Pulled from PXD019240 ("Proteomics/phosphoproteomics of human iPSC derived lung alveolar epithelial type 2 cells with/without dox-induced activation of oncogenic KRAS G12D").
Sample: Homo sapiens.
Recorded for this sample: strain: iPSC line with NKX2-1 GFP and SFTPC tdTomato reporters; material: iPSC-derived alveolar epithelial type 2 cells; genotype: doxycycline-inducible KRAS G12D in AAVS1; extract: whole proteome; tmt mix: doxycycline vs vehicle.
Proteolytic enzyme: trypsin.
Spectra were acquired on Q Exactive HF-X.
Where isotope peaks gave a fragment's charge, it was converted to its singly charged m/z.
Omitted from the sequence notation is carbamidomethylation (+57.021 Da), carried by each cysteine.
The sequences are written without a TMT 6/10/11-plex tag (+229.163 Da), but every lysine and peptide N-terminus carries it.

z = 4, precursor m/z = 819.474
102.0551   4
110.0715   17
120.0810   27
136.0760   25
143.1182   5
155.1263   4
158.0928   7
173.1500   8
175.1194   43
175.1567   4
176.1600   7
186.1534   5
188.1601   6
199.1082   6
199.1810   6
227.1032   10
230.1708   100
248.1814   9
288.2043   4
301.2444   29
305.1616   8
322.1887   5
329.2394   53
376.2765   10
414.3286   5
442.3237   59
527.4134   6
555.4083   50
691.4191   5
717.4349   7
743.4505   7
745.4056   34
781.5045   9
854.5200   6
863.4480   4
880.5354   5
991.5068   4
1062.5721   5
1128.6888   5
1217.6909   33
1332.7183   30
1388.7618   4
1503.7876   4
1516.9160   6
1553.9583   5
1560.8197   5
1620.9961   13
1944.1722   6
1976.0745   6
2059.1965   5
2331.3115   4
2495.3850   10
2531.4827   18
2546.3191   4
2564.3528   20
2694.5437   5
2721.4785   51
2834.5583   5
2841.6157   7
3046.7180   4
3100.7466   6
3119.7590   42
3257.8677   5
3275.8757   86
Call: VLLPEYGGTKVVLDDKDYFLFR (very strong, 99%)
Modified residues: only the fixed ones
Explained intensity: 57%
Explained peaks: Imm-E = 102.0551, Imm-F = 120.0810, Imm-Y = 136.0760, y1-NH3 = 158.0928, y1 = 175.1194, internal PE-CO = 199.1082, internal PE = 227.1032, intact tag = 230.1708, a1 = 301.2444, y2-NH3 = 305.1616, y2 = 322.1887, b1 = 329.2394, a2 = 414.3286, b2 = 442.3237, a3 = 527.4134, b3 = 555.4083, y5 = 745.4056, b5 = 781.5045, y7 = 1217.6909, y8 = 1332.7183, b10 = 1516.9160, y10 = 1560.8197, y16 = 2331.3115, b21 = 3100.7466